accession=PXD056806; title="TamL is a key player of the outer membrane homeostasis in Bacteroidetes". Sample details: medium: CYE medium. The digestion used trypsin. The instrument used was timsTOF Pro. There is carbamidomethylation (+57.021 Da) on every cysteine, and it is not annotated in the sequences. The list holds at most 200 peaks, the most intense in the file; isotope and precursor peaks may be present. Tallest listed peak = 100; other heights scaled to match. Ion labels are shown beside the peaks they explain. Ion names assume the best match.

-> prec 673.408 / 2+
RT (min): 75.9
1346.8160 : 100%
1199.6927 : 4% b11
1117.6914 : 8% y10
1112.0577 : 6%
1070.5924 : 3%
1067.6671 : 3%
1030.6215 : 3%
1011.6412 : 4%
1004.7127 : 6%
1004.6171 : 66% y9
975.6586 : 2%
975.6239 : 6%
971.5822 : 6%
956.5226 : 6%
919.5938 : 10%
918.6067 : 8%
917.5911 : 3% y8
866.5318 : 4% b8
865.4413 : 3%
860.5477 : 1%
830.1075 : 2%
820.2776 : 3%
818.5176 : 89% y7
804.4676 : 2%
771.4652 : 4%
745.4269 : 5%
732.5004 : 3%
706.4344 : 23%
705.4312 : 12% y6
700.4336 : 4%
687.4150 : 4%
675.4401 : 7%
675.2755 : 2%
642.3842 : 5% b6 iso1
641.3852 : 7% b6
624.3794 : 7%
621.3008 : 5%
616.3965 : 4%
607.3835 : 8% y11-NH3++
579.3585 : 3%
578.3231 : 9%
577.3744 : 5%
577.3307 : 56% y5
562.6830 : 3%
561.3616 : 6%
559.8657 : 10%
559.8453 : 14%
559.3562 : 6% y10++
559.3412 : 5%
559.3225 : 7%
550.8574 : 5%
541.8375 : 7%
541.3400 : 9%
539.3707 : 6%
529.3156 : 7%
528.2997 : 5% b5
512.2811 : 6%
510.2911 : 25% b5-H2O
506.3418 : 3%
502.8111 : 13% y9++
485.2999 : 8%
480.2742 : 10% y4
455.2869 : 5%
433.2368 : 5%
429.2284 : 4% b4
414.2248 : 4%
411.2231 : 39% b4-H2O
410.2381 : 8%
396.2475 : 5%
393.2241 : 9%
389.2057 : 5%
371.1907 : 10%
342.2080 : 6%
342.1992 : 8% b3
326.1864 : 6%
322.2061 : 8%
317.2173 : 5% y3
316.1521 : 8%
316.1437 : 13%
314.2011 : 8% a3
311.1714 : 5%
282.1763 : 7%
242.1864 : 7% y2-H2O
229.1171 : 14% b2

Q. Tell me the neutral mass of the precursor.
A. With 1.00728 as the proton mass, (m/z − 1.00728) × 2 = 1344.801 Da.

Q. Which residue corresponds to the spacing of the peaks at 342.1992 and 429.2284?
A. The gap comes to 87.0292. The residue that fits is serine (S), residue mass 87.0320.

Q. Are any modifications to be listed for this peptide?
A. The answer is no.

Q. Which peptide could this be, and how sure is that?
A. DLLSVLKPYGIK, secure

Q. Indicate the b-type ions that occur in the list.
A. b2, b3, b4, b5, b6, b8 and b11.

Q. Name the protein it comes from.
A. D-alanine--D-alanine ligase (ddl, A5FGN3), residues 118 to 129.

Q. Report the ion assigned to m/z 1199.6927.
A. At m/z 1199.6927 the ion is b11, which denotes the first 11 residues (DLLSVLKPYGI), charge 1+.